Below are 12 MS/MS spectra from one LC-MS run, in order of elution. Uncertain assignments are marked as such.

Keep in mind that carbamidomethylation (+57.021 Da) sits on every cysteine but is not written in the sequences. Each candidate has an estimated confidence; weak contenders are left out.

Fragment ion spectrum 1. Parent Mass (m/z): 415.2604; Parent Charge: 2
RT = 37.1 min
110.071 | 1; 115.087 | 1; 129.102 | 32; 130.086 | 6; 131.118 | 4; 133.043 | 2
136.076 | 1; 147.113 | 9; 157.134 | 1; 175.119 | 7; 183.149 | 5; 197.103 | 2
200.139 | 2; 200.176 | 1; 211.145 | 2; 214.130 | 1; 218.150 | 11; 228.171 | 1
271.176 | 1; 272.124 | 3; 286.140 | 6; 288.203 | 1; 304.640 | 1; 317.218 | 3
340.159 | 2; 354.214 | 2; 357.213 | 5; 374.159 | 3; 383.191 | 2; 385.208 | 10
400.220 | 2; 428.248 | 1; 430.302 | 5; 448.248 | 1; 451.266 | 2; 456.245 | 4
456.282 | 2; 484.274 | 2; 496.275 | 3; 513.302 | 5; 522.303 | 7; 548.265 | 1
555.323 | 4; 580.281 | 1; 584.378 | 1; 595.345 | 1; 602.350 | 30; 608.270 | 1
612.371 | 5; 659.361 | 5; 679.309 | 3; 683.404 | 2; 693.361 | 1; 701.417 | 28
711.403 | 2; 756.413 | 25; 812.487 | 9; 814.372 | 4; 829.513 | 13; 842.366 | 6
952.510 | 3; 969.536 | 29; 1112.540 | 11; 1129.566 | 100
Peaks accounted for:
129.102 y1-H2O
130.086 y1-NH3
147.113 y1
200.139 y2-H2O
200.176 a2
211.145 b2-NH3
218.150 y2
228.171 b2
272.124 VGD internal
286.140 GDL internal
317.218 y3
383.191 b4-NH3
385.208 VGDL internal
400.220 b4
430.302 y4
496.275 b5-NH3
513.302 b5
584.378 a6
595.345 b6-NH3
602.350 y6
612.371 b6
683.404 b7
701.417 y7
829.513 p
Likeliest peptide: KVGDLVAK
Match probability: 99%
Runners-up: -
Likely co-fragmented peptide: LCGRPHAYIR [z=3] - y1 175.119, y2 288.203, y3 451.266, y4 522.303, y5 659.361, y6 756.413, y8 969.536, y9 1129.566

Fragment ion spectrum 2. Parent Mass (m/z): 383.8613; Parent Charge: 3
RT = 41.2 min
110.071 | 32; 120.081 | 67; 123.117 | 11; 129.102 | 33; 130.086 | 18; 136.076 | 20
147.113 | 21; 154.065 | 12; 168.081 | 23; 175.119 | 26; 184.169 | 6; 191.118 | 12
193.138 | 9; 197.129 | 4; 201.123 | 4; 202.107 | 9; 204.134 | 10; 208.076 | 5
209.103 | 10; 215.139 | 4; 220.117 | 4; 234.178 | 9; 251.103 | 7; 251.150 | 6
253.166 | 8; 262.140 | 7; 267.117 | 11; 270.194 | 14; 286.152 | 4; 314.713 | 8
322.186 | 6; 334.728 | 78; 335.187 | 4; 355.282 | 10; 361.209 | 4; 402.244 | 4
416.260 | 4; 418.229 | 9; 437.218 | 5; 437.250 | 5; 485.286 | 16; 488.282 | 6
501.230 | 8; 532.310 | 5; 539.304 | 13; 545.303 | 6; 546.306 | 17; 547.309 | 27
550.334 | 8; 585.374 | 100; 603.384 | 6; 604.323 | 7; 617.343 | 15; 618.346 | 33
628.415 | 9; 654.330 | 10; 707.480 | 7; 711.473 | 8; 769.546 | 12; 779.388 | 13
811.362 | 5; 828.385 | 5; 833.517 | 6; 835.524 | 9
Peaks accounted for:
110.071 imm. H
120.081 imm. F
129.102 y1-H2O
130.086 y1-NH3
136.076 imm. Y
147.113 y1
204.134 y2
322.186 b3
501.230 y5-NH3
811.362 y7-NH3
828.385 y7
Likeliest peptide: LAHYFQGEGK
Match probability: 90%
Runners-up: -

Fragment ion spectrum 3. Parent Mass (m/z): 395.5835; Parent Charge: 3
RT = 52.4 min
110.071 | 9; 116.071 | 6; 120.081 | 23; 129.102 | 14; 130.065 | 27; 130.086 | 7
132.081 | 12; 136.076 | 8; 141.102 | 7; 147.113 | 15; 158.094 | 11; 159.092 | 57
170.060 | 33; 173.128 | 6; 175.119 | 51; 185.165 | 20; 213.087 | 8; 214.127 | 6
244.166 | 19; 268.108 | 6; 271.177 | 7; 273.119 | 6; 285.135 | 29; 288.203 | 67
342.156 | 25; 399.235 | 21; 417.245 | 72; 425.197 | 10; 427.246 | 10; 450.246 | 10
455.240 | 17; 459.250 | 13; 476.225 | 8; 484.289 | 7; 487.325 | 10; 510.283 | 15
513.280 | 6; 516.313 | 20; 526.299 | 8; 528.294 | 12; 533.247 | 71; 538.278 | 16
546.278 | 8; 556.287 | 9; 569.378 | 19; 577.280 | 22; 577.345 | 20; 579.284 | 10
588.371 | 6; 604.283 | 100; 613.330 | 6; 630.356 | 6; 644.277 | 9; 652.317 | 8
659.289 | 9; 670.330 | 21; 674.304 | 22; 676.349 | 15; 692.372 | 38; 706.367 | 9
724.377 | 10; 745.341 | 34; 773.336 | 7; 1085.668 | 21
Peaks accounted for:
129.102 y1-H2O
130.086 y1-NH3
147.113 y1
244.166 y5^2+
484.289 b4
487.325 y5
588.371 y6
1085.668 y10
Likeliest peptide: VVREITGLGLK
Match probability: 45%
Runners-up: VVRELTGLGLK [45%]
Likely co-fragmented peptide: FHGLTNVELR [z=3] - y1 175.119, b2 285.135, y2 288.203, b3 342.156, y3 417.245, b4 455.240, y4 516.313, b5 556.287, y5 630.356, b6 670.330

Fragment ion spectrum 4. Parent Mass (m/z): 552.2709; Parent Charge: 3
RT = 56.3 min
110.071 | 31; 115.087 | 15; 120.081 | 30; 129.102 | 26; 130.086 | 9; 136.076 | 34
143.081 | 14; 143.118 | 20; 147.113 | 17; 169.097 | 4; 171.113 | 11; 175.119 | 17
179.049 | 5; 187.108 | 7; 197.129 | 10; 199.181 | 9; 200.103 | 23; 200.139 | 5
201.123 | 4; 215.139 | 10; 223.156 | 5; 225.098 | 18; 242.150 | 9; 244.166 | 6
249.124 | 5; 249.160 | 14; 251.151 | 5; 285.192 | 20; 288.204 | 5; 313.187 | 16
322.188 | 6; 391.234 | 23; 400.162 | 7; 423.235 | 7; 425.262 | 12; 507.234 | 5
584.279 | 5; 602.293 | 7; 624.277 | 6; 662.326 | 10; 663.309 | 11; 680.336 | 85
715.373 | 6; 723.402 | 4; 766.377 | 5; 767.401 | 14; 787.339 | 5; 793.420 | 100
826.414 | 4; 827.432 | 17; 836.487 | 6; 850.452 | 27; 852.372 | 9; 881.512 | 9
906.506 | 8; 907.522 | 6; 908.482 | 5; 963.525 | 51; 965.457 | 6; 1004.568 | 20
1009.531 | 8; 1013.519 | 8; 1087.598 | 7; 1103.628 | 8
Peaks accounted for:
110.071 imm. H
120.081 imm. F
136.076 imm. Y
175.119 y1
215.139 a2
288.204 y2
400.162 DFH internal
425.262 y3
624.277 b5-H2O
787.339 b6-H2O
850.452 y7
1013.519 y8
Likeliest peptide: ELDFHYPDNVHLR
Match probability: 90%
Runners-up: -

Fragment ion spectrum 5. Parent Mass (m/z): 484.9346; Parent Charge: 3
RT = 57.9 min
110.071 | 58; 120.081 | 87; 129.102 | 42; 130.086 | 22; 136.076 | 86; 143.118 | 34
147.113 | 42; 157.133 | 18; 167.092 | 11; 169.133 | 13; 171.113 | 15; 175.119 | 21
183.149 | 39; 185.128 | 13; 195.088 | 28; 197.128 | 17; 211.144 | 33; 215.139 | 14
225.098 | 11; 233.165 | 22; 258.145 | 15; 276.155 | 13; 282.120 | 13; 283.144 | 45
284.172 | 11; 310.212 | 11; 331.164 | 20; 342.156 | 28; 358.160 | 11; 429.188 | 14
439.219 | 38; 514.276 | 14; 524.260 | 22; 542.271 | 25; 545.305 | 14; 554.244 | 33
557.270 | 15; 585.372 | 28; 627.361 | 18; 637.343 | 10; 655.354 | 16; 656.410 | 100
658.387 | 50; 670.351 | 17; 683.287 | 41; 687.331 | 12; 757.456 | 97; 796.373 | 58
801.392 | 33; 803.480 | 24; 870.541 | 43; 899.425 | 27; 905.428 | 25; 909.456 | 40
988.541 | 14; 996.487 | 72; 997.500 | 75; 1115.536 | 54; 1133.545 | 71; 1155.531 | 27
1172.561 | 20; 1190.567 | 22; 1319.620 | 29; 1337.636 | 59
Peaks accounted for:
110.071 imm. H
129.102 y1-H2O
130.086 y1-NH3
147.113 y1
157.133 a2
185.128 b2
284.172 y2
557.270 y5
670.351 y6
801.392 y7
Likeliest peptide: LAGITPVMITGDHK
Match probability: 90%
Runners-up: -
Likely co-fragmented peptide: IFGHSILEDYEK [z=3] - y2 276.155, y3 439.219, b5 542.271, y4 554.244, b6 655.354, y5 683.287, y6 796.373, y7 909.456, y8 996.487, y9 1133.545, y10 1190.567, y11 1337.636

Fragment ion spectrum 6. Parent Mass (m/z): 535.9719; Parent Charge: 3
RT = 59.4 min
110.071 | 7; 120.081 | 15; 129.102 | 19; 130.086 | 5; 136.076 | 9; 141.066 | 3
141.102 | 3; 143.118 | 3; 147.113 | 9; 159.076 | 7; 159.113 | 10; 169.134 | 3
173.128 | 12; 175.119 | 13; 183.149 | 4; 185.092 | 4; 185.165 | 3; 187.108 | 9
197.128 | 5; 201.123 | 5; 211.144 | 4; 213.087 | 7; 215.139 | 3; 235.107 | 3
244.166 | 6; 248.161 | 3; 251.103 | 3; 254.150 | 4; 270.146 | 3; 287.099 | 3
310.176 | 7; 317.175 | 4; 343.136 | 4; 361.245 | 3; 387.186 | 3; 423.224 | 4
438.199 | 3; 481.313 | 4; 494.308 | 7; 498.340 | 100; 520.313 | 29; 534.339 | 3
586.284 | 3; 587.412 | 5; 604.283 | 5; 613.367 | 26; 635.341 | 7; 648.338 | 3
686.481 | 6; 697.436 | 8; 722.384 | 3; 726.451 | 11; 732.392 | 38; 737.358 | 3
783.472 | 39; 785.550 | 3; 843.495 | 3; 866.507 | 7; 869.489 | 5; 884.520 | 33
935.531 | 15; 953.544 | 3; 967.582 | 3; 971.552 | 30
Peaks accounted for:
110.071 imm. H
129.102 y1-H2O
130.086 y1-NH3
136.076 imm. Y
147.113 y1
244.166 y2
613.367 y11-NH3^2+
737.358 b6
Likeliest peptide: EHPYPLVNTVIVPK
Match probability: 60%
Runners-up: -

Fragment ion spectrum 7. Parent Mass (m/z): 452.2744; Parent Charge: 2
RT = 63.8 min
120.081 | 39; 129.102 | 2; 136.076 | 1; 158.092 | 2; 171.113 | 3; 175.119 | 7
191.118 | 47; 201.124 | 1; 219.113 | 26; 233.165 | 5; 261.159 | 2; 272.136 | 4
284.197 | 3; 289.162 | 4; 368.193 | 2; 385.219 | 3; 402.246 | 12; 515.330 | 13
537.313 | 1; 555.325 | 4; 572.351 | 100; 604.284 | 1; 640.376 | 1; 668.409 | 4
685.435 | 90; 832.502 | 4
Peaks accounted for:
120.081 imm. F
158.092 y1-NH3
171.113 LG internal
175.119 y1
191.118 a2
219.113 b2
233.165 FL-CO internal
261.159 FL internal
272.136 y2-NH3
284.197 LGL internal
289.162 y2
385.219 y3-NH3
402.246 y3
515.330 y4
555.325 y5-NH3
572.351 y5
668.409 y6-NH3
685.435 y6
832.502 y7
Likeliest peptide: AFLGLLNR
Match probability: 99%
Runners-up: -

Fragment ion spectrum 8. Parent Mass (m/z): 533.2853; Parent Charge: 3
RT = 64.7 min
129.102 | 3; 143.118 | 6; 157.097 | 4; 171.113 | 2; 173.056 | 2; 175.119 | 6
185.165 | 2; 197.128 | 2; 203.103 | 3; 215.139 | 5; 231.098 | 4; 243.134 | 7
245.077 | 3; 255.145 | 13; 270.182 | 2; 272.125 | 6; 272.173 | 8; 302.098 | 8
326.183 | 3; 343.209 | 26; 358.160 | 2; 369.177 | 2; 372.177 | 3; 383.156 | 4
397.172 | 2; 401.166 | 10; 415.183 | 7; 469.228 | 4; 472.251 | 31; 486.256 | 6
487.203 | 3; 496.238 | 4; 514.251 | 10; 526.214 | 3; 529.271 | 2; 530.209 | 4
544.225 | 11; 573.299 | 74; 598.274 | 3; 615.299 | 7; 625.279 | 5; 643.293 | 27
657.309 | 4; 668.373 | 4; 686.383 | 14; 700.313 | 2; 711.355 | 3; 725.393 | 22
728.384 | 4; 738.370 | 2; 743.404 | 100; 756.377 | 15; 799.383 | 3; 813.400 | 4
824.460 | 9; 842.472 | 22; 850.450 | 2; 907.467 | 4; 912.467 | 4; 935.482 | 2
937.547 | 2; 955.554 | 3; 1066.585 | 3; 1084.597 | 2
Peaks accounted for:
129.102 a2
143.118 GL-CO internal
157.097 b2
171.113 GL internal
173.056 GD internal
175.119 y1
197.128 LT-H2O internal
203.103 TE-CO internal
215.139 LT internal
231.098 TE internal
243.134 EI internal
245.077 DE internal
255.145 y2-NH3
270.182 IVG internal
272.125 b3
272.173 y2
302.098 GDE internal
326.183 y3-NH3
343.209 y3
358.160 DEI internal
372.177 EIE internal
383.156 b4-H2O
401.166 b4
415.183 GDEI internal
472.251 y4
486.256 a5
487.203 DEIE internal
496.238 b5-H2O
514.251 b5
573.299 y5
615.299 a6
625.279 b6-H2O
643.293 b6
668.373 y6-H2O
686.383 y6
725.393 y7-H2O
728.384 a7
738.370 b7-H2O
743.404 y7
756.377 b7
824.460 y8-H2O
842.472 y8
912.467 b9
937.547 y9-H2O
955.554 y9
1066.585 y10-H2O
1084.597 y10
Likeliest peptide: VGDEIEIVGLTEAPR
Match probability: 99%
Runners-up: -

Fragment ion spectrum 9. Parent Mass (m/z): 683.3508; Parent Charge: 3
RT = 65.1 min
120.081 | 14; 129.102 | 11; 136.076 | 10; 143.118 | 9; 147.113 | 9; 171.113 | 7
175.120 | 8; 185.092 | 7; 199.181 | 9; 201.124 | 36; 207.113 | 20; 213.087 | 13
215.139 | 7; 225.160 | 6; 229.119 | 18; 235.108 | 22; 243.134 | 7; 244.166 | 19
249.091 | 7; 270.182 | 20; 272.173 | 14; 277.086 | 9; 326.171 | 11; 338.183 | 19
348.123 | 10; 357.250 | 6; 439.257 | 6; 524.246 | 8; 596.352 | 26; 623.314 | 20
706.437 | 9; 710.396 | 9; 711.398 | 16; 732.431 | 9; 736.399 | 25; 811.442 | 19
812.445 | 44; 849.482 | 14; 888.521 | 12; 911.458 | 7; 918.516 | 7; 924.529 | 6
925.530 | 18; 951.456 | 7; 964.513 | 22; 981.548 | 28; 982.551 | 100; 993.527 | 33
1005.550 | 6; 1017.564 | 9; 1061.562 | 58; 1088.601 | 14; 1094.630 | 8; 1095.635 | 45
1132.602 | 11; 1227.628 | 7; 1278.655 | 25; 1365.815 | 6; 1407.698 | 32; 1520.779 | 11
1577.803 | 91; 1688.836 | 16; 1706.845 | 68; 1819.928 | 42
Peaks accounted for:
136.076 imm. Y
175.120 y1
201.124 a2
229.119 b2
812.445 y7-H2O
993.527 y8
1278.655 y11
1407.698 y12
1520.779 y13
1577.803 y14
1688.836 y15-H2O
1706.845 y15
1819.928 y16
Likeliest peptide: DILEGIEGIDYTANVNRR
Match probability: 90%
Runners-up: -
Likely co-fragmented peptide: VGILGLTNPNIPR [z=2] - b3 270.182, y2 272.173, y5 596.352, y6 710.396, y7 811.442, y8 924.529, y9 981.548, y10 1094.630

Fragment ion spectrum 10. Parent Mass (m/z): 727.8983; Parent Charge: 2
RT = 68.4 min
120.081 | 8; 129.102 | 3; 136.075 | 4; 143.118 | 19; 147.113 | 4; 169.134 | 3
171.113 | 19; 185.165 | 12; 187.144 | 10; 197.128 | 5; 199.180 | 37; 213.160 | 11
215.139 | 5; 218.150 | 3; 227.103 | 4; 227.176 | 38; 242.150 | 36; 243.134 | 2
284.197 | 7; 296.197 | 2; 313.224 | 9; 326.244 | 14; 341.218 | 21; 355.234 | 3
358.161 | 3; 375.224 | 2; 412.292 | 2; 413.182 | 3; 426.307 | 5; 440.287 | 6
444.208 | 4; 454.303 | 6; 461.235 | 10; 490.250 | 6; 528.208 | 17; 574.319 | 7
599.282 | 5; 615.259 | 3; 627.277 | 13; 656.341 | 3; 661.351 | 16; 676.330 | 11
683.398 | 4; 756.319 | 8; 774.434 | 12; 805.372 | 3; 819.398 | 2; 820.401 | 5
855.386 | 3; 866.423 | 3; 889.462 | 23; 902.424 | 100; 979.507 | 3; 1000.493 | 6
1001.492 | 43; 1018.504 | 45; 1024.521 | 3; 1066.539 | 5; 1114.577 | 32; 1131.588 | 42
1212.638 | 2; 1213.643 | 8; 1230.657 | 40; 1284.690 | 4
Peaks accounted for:
129.102 y1-H2O
143.118 a2
147.113 y1
171.113 b2
242.150 b3
284.197 IAV internal
313.224 a4
341.218 b4
375.224 y3
413.182 PEW internal
426.307 a5
454.303 b5
490.250 y4
528.208 PEWD internal
627.277 PEWDV internal
676.330 y5
756.319 PEWDVE internal
805.372 y6
902.424 y7
1001.492 y8
1114.577 y9
1213.643 y10
1284.690 y11
Likeliest peptide: GIAVIVPEWDVEK
Match probability: 99%
Runners-up: -

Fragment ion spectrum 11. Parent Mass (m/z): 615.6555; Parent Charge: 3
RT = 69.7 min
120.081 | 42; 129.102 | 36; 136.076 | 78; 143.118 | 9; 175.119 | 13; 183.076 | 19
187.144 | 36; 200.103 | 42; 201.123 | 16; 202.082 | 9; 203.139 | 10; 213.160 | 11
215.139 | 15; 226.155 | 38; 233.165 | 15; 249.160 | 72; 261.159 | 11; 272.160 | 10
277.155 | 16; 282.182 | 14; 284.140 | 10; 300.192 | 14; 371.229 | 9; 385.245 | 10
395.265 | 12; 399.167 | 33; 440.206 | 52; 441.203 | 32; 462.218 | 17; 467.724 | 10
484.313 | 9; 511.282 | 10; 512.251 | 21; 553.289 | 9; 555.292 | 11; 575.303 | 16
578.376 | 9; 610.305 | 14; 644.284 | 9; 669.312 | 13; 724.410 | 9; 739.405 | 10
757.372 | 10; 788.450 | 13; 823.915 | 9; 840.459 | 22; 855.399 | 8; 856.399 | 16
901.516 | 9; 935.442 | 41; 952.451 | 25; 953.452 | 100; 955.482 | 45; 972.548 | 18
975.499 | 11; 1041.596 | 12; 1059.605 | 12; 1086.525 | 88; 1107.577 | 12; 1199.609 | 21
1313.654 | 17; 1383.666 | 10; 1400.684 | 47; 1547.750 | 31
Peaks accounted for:
120.081 imm. F
129.102 y1-H2O
233.165 a2
261.159 b2
462.218 y4
575.303 y5
644.284 b5
757.372 b6
975.499 y9
Likeliest peptide: LFMDHLISAEIIGEEK
Match probability: 90%
Runners-up: -
Likely co-fragmented peptide: AQVFSNIMDMMFKKR [z=3] - y1 175.119, b2 200.103, y4 578.376, y6 840.459, y7 955.482, y8 1086.525, y9 1199.609, y10 1313.654, y11 1400.684, y12 1547.750

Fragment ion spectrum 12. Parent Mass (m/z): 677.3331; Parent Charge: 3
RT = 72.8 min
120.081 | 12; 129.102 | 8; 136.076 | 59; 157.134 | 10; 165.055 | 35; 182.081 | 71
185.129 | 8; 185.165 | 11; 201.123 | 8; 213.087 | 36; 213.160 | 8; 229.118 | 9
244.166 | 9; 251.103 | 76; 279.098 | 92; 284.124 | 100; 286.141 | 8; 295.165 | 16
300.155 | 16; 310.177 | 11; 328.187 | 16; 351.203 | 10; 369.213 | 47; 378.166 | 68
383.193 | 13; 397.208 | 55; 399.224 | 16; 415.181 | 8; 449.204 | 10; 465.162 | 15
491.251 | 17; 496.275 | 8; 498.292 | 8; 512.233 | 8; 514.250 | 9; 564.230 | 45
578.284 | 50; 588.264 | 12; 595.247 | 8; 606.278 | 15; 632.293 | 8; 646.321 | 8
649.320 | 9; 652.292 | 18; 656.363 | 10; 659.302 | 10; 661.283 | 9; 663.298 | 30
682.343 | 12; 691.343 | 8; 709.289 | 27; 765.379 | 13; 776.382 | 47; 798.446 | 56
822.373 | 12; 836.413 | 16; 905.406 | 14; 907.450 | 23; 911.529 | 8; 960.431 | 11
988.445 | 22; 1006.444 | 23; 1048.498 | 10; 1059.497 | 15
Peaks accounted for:
120.081 imm. F
129.102 y1-H2O
383.193 y7^2+
595.247 b5
652.292 y6
709.289 b6
765.379 y7
822.373 b7
836.413 y8
905.406 b8-H2O
907.450 y9
Likeliest peptide: DHDNLNITTVAALFDDAGK
Match probability: 90%
Runners-up: -

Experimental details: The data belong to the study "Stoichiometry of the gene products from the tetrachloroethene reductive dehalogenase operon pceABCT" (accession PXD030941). Digestion: trypsin. Acquired on Orbitrap Exploris 480.